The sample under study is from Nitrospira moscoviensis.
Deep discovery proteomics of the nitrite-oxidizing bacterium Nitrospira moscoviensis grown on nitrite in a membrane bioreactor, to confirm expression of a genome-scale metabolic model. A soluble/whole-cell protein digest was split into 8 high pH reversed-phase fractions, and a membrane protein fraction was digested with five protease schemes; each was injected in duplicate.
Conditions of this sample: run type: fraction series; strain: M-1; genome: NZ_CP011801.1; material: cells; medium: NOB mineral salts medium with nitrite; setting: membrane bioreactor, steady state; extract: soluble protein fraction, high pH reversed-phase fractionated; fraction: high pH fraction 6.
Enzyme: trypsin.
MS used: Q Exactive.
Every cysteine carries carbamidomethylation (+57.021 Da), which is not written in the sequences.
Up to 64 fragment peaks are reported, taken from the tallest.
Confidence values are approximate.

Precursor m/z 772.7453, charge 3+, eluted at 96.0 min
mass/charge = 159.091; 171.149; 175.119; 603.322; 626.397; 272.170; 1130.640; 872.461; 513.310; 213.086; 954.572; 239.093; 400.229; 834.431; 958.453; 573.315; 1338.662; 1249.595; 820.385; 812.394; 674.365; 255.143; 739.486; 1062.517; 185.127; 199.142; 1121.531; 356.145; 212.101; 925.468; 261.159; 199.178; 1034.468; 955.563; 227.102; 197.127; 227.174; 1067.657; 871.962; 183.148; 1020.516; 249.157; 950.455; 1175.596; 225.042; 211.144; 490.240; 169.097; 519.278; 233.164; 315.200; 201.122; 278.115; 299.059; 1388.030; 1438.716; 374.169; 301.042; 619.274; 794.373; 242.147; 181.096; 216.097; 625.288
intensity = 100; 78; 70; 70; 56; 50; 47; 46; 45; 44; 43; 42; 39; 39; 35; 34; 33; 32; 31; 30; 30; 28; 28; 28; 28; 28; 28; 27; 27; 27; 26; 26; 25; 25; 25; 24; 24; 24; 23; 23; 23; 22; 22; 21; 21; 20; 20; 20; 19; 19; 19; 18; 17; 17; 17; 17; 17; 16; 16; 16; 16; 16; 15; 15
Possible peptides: {"DRFALPEEYQLSQILIQPR": "confident, 99%"}
PTMs: none
Formula: C105H166N28O31
Calculated mass: 2315.2274 Da
Explained intensity: 33%
Backbone bonds with an ion: 12 of 18
From protein: Putative Peptidylprolyl isomerase (NITMOv2_4629, A0A0K2GJ80)
Taxon: Nitrospira moscoviensis
Residues whose order the peaks leave open: D1-A4, P6-E8, S12-Q13
Explained peaks:
- y1, 175.119
- y2, 272.170
- y3, 400.229
- y4, 513.310
- y5, 626.397
- y6, 739.486
- y8, 954.572
- y9, 1067.657
- b4, 490.240
- b5, 603.322
- b8, 958.453
- b9, 1121.531
- b10, 1249.595
- b10++, 625.288
- y2-NH3, 255.143
- b7-NH3, 812.394
- internal PEE, 356.145